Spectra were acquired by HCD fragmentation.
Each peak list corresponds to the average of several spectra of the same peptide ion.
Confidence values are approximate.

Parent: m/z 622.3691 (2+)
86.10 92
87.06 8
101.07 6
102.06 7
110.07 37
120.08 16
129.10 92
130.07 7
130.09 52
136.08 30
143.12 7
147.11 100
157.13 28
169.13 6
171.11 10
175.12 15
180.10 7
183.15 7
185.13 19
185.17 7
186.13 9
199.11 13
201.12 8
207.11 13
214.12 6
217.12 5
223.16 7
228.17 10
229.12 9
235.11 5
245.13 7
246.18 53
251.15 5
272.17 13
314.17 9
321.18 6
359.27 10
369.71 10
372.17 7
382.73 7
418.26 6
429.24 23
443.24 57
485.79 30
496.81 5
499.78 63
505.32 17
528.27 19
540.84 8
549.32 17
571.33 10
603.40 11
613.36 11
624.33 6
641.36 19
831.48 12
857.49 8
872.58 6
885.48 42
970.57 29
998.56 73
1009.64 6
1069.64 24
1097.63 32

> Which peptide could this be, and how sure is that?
{"YAHRIPFLVK": "firm"}

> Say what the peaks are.
147.11 y1; 246.18 y2; 359.27 y3; 603.40 y5; 872.58 y7; 1009.64 y8; 505.32 y8(2+); 540.84 y9(2+); 235.11 b2; 372.17 b3; 528.27 b4; 641.36 b5; 321.18 b5(2+); 369.71 b6(2+); 885.48 b7; 443.24 b7(2+); 998.56 b8; 499.78 b8(2+); 1097.63 b9; 549.32 b9(2+); 129.10 y1-18; 130.09 y1-17; 228.17 y2-18; 496.81 y8-17(2+); 624.33 b5-17; 207.11 a2; 613.36 a5; 857.49 a7; 970.57 a8; 1069.64 a9; 245.13 internal PF; 86.10 immonium L/I; 110.07 immonium H; 120.08 immonium F; 136.08 immonium Y

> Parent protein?
Fructose-bisphosphate aldolase class 1 (fbaB, P0A991), residues 123 to 132.